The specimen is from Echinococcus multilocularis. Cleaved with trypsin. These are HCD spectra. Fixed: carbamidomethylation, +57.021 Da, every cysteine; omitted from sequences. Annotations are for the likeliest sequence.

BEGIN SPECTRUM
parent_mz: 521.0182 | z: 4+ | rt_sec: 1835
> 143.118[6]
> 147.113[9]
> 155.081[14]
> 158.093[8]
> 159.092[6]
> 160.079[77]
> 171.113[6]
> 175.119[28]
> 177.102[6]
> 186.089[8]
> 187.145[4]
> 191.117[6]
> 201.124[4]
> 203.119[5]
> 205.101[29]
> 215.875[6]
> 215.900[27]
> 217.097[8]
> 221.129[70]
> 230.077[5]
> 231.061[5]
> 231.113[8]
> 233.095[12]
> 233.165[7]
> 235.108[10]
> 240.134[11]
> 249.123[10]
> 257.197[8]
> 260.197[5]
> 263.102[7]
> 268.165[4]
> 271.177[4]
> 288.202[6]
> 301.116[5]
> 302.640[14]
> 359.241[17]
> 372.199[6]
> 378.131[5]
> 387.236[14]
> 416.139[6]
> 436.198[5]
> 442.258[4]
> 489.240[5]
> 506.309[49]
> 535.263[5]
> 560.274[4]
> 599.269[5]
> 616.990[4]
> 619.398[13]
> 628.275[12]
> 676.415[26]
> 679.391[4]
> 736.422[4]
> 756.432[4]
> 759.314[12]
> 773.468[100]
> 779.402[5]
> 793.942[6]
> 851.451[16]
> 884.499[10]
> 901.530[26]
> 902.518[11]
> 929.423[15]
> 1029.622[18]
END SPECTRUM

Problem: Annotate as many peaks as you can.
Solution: 143.118 is GI-CO internal, 155.081 is PG internal, 158.093 is y1-NH3, 171.113 is GI internal, 175.119 is y1, 186.089 is NA internal, 205.101 is a2, 221.129 is TF-CO internal, 230.077 is DN internal, 231.061 is DD internal, 231.113 is TF-H2O internal, 233.095 is b2, 235.108 is FD-CO internal, 249.123 is TF internal, 257.197 is KK internal, 263.102 is FD internal, 268.165 is PGI internal, 271.177 is y2-NH3, 288.202 is y2, 301.116 is DNA internal, 359.241 is y3, 378.131 is FDD internal, 387.236 is y7^2, 416.139 is DDNA internal, 506.309 is y4, 616.990 is y16^3, 619.398 is y5, 676.415 is y6, 736.422 is y13^2, 756.432 is y7-NH3, 773.468 is y7, 793.942 is y14^2, 851.451 is y15^2, 884.499 is y8-NH3, 901.530 is y8, 1029.622 is y9

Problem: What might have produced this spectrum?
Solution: MTFDDNAEKKQPGIFALR
P(correct): 0.99